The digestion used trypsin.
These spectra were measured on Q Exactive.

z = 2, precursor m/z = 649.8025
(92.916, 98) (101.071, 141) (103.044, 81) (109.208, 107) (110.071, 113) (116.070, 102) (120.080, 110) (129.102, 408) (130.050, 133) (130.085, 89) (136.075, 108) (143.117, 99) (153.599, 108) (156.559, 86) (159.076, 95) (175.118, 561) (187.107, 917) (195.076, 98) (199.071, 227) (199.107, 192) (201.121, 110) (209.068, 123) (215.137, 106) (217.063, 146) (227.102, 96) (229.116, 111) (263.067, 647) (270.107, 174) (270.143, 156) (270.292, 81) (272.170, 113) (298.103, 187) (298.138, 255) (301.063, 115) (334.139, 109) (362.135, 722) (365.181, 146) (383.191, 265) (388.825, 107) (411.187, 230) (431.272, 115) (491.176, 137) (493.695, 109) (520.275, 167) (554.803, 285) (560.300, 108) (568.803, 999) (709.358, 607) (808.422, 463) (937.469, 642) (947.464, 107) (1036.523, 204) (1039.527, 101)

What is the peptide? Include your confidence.
M[+15.9949]DVEVGSNLYR
Estimated confidence: 0.99

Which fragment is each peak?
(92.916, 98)[none] (101.071, 141)[none] (103.044, 81)[none] (109.208, 107)[none] (110.071, 113)[none] (116.070, 102)[none] (120.080, 110)[none] (129.102, 408)[none] (130.050, 133)[none] (130.085, 89)[none] (136.075, 108)[immonium Y] (143.117, 99)[none] (153.599, 108)[none] (156.559, 86)[none] (159.076, 95)[none] (175.118, 561)[y1] (187.107, 917)[none] (195.076, 98)[none] (199.071, 227)[b2-64] (199.107, 192)[none] (201.121, 110)[none] (209.068, 123)[none] (215.137, 106)[none] (217.063, 146)[none] (227.102, 96)[none] (229.116, 111)[none] (263.067, 647)[b2] (270.107, 174)[none] (270.143, 156)[none] (270.292, 81)[none] (272.170, 113)[none] (298.103, 187)[none] (298.138, 255)[b3-64] (301.063, 115)[none] (334.139, 109)[a3] (362.135, 722)[b3] (365.181, 146)[none] (383.191, 265)[none] (388.825, 107)[none] (411.187, 230)[none] (431.272, 115)[none] (491.176, 137)[b4] (493.695, 109)[none] (520.275, 167)[none] (554.803, 285)[none] (560.300, 108)[none] (568.803, 999)[none] (709.358, 607)[y6] (808.422, 463)[y7] (937.469, 642)[y8] (947.464, 107)[none] (1036.523, 204)[none] (1039.527, 101)[none]

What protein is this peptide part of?
Uncharacterized protein (NITMOv2_2235, A0A0K2GCG4), residues 1 to 11.

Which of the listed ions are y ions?
y1, y6, y7 and y8.

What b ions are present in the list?
b2, b3 and b4.

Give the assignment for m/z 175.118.
It is y1 at m/z 175.118: the last residue (R), charge 1+.